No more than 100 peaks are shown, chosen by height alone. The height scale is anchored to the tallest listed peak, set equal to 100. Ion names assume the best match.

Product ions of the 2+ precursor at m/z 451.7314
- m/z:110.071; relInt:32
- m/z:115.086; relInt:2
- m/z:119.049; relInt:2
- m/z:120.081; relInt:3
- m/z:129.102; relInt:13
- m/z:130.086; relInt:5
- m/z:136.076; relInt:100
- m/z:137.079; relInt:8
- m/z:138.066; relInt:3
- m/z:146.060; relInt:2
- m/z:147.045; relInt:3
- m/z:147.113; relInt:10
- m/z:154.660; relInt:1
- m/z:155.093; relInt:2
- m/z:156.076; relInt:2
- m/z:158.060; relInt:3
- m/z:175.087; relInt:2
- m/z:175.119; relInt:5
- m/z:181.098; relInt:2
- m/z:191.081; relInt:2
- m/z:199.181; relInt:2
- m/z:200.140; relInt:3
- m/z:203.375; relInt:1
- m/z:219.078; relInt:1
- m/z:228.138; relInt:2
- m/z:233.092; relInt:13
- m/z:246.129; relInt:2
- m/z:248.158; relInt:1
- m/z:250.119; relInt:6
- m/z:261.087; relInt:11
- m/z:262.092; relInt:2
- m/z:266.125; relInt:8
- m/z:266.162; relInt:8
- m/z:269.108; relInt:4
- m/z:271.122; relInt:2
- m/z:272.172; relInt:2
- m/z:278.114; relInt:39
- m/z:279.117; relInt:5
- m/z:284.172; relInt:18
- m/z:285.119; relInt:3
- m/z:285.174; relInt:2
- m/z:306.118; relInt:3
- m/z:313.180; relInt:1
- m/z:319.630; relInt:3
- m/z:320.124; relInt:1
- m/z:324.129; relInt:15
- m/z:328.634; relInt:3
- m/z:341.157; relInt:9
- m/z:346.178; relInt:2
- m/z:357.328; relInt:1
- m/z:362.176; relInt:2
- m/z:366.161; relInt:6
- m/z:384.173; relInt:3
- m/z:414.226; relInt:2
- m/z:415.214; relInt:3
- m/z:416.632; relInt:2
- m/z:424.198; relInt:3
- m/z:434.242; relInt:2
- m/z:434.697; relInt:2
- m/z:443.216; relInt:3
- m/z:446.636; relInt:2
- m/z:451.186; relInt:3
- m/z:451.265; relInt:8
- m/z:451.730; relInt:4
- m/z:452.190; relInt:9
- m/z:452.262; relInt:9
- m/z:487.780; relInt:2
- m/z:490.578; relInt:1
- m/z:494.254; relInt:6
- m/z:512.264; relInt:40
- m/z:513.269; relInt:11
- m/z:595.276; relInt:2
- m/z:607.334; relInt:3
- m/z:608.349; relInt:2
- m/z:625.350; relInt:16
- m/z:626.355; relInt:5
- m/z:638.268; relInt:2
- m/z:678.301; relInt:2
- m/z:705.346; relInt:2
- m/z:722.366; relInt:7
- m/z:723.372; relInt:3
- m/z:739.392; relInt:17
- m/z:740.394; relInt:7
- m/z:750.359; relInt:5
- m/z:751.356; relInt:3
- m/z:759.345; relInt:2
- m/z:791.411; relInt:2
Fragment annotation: y1 147.113 | y2 284.172 | y3 415.214 | y4 512.264 | y5 625.350 | y5^2 313.180 | y6 739.392 | b2 278.114 | y1-18 129.102 | y1-17 130.086 | y2-18 266.162 | y4-18 494.254 | y6-17 722.366 | b2-17 261.087 | a2 250.119 | precursor-17^2 443.216 | precursor^2 451.730 | int(MH) 269.108 | int(PMH) 366.161 | immonium H 110.071 | immonium Y 136.076 | immonium Y 13C 137.079 | b2-17 13C 262.092 | b2 13C 279.117 | y2 13C 285.174 | y4 13C 513.269 | y5 13C 626.355 | y6-17 13C 723.372 | y6 13C 740.394
Interpretation: YNLPMHK
Posterior probability: 0.99
Chemical formula: C41H63N11O10S; Calculated mass: 901.4480 Da; Intensity explained: 68%; Bond coverage: 6 of 6; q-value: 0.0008; Protein match: Large ribosomal subunit protein uL4 (RPL4, P36578); Residues: 277-283; Species: Homo sapiens; Measured neutral mass: 901.448 Da; Order taken from the database: none

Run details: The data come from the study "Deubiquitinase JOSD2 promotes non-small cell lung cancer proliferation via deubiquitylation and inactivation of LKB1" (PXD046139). Material from Homo sapiens was analysed. The study asks how the deubiquitinase JOSD2 promotes non-small cell lung cancer growth, and it identifies LKB1 as a substrate whose kinase activity JOSD2 suppresses. Sample details: material: cell lysate affinity pull-down. Enzymatic digestion was performed using trypsin. Run on Q Exactive Plus, fragmented with HCD.